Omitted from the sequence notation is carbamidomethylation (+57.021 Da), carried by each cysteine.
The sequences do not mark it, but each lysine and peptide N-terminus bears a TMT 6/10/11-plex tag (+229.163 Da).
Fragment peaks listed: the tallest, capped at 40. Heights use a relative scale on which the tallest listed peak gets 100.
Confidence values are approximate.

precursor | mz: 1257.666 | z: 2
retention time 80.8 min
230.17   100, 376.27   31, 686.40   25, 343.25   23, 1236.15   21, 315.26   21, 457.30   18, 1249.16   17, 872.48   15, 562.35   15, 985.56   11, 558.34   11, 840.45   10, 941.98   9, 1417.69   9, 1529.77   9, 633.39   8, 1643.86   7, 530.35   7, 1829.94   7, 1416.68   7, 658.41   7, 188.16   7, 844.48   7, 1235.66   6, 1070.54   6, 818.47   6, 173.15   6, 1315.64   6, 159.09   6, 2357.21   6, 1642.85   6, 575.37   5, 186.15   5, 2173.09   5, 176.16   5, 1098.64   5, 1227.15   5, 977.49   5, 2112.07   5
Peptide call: INTQWLLTSGTTEANAWK with a sodium ion in place of a proton (+21.982 Da); the site is not settled
Confidence: probable
Peak labels: cleaved tag at 230.17, y1 at 376.27, b4 at 686.40, b1 at 343.25, a1 at 315.26, b2 at 457.30, precursor-17^2 at 1249.16, b5 at 872.48, y2 at 562.35, b6 at 985.56, b3 at 558.34, y11 iso1 at 1417.69, y12 at 1529.77, y3 at 633.39, y13 iso1 at 1643.86, a3 at 530.35, y11 at 1416.68, a4 at 658.41, a5 at 844.48, y7 at 1070.54, y5 at 818.47, y10 at 1315.64, immonium W at 159.09, y13 at 1642.85, b7 at 1098.64

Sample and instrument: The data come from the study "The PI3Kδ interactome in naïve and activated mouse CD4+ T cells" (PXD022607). Sample organism: Mus musculus. Sample conditions: material: CD4+ T cell blasts; extract: streptavidin affinity purification; mixed: p110δ-AviTag vs control pull-down, unstimulated vs TCR-stimulated. Digestion enzyme: trypsin. Acquisition: HCD on Q Exactive Plus.